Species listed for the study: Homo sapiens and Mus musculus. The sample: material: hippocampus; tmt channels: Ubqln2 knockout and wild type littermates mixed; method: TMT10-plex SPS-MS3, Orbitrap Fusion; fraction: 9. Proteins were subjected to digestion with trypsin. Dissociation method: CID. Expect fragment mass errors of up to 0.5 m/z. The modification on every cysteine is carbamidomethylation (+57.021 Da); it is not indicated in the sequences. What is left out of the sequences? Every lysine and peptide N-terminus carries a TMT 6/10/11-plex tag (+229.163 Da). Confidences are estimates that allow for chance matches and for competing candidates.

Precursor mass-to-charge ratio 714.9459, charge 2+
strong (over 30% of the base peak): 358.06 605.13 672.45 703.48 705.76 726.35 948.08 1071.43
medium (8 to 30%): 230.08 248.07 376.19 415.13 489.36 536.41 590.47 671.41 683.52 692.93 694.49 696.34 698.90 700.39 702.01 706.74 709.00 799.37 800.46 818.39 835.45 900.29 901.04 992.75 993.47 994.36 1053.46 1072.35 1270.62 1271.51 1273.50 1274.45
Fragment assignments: {"y1+": 376.19, "y2+": 489.36, "y3+": 590.47, "y4+": 703.48, "y5+": 818.39, "y8+": 1071.43, "y8++": 536.41, "b1+": 358.06, "b2+": 415.13, "b5+": 726.35, "b8+": 1053.46, "precursor-H2O++": 705.76, "y8+ iso1": 1072.35}
Rank 1: QGPVDLTLK
Certainty: firm, 99%
Competing matches: -
Theoretical neutral mass: 1427.8754 Da
Precursor error: +1.3 ppm
Bond coverage: 7 of 8
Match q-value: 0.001
Observed mass: 1427.877 Da